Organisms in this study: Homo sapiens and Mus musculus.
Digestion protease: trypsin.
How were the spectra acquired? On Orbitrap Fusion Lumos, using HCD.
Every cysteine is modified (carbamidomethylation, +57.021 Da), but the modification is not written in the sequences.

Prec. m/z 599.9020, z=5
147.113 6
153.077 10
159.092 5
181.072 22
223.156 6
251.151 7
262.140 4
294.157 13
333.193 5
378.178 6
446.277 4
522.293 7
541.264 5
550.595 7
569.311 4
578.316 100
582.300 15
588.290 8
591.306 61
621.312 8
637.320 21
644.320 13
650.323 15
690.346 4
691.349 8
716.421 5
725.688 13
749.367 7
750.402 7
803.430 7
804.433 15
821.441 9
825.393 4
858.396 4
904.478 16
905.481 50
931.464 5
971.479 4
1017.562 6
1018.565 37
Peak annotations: y(1) at 147.113; y(2) at 262.140; y(4) at 522.293; y(5) at 637.320; y(6) at 750.402; y(7) at 821.441; y(17)^2 at 971.479; b(12)^2 at 825.393; b(12)^3 at 550.595; b(13)^3 at 588.290; b(14)^2 at 931.464; b(14)^3 at 621.312; b(15)^3 at 650.323; b(17)^3 at 725.688; b(18)^3 at 749.367; y(7)-H2O at 803.430; imm. W at 159.092
Assignment: [Carbamyl]-RWERFVHSENQHLVSPEALDFLDK (prob. 35%)
Observed mass: 2994.474 Da